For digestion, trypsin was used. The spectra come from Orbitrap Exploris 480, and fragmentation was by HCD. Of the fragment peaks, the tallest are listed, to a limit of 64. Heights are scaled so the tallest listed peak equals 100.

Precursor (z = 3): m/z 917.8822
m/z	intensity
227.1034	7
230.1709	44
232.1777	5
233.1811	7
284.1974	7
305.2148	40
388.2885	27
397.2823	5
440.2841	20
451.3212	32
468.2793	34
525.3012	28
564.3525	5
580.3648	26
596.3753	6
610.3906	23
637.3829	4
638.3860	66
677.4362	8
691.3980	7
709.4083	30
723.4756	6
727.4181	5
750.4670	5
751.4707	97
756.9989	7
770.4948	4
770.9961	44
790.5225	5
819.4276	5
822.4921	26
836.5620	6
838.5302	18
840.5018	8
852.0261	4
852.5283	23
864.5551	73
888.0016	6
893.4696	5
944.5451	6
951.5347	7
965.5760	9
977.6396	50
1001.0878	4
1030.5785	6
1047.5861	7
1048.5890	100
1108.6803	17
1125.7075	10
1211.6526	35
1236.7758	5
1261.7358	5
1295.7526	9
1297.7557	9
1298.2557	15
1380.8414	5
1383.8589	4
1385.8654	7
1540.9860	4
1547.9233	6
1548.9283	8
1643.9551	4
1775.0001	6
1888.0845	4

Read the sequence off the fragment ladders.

Neutral mass 2750.625 Da (precursor m/z 917.8822, 3+).

y series, C-terminal end first, starting from the mass of water plus a proton (19.018):
y1 451.3212: +432.3034 = K(+304.21)
y2 580.3648: +129.0436 = E
y3 709.4083: +129.0435 = E
y4 822.4921: +113.0838 = L/I
y5 951.5347: +129.0426 = E
y6 1048.5890: +97.0543 = P
y7 1211.6526: +163.0636 = Y
y8 1643.9551: +432.3025 = K(+304.21)
y9 1775.0001: +131.0450 = M
y10 1888.0845: +113.0844 = L/I
Between the last y ion and the whole peptide (MH+): 863.55 = a gap of unknown composition

We read the b series from the N-terminus, starting from a proton (1.007):
b1 468.2793: +467.2720 = Y with the terminal +304.21
b2 525.3012: +57.0219 = G
b3 638.3860: +113.0848 = L/I
b4 751.4707: +113.0847 = L/I
b5 864.5551: +113.0844 = L/I
b6 977.6396: +113.0845 = L/I
b7 1108.6803: +131.0407 = M
b8 1540.9860: +432.3057 = K(+304.21)

The peptide assignment is [+304.2071]-YGLLILMK[+304.2071]YPEIEEK[+304.2071], for which the calculated mass is 2750.611 Da. The steps do not tell L from I, so the letters chosen there are not shown by the ladders.

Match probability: 0.99
Ions assigned: 451.3212 -> y(1)+ | 580.3648 -> y(2)+ | 709.4083 -> y(3)+ | 822.4921 -> y(4)+ | 951.5347 -> y(5)+ | 1048.5890 -> y(6)+ | 1211.6526 -> y(7)+ | 1643.9551 -> y(8)+ | 1775.0001 -> y(9)+ | 888.0016 -> y(9)++ | 1888.0845 -> y(10)+ | 944.5451 -> y(10)++ | 1001.0878 -> y(11)++ | 468.2793 -> b(1)+ | 525.3012 -> b(2)+ | 638.3860 -> b(3)+ | 751.4707 -> b(4)+ | 864.5551 -> b(5)+ | 977.6396 -> b(6)+ | 1108.6803 -> b(7)+ | 1540.9860 -> b(8)+ | 770.9961 -> b(8)++ | 852.5283 -> b(9)++ | 965.5760 -> b(11)++ | 691.3980 -> y(3)-H2O+ | 1030.5785 -> y(6)-H2O+ | 440.2841 -> a(1)+ | 610.3906 -> a(3)+ | 723.4756 -> a(4)+ | 836.5620 -> a(5)+ | 227.1034 -> int. PE | 284.1974 -> int. GLL | 397.2823 -> int. GLLI | 564.3525 -> int. MK[+304.2071] | 596.3753 -> int. K[+304.2071]Y | 677.4362 -> int. LMK[+304.2071] | 727.4181 -> int. MK[+304.2071]Y | 790.5225 -> int. ILMK[+304.2071] | 840.5018 -> int. LMK[+304.2071]Y | 305.2148 -> tag ion